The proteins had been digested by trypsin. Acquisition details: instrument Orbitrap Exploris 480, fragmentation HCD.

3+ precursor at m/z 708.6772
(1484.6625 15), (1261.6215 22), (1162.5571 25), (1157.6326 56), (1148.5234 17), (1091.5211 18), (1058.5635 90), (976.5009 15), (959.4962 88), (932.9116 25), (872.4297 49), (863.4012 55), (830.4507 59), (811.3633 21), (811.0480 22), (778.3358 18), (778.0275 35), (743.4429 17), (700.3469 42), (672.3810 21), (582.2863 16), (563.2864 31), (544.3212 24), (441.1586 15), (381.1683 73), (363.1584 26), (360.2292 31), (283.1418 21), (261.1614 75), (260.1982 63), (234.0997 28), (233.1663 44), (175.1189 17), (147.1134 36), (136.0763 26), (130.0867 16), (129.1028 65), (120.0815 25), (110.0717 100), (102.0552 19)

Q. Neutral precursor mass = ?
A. Subtract 1.00728 from the m/z and multiply the result by 3: 2123.010 Da.

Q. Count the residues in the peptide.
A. 19 residues long.

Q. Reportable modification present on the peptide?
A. No modifications to list.

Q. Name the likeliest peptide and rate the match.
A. GWHPGQAEVADLYHGMDLK - 0.99

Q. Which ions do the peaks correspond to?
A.
mz,ion
102.0552,Imm-E
110.0717,Imm-H
129.1028,y1-H2O
130.0867,y1-NH3
136.0763,Imm-Y
147.1134,y1
260.1982,y2
283.1418,int(PGQ)
363.1584,b3-H2O
381.1683,b3
441.1586,int(HGMD)
563.2864,y5
582.2863,int(PGQAEV)
700.3469,y6
863.4012,y7
872.4297,y16^2
932.9116,b17^2
976.5009,y8
1091.5211,y9
1148.5234,b11
1162.5571,y10
1261.6215,y11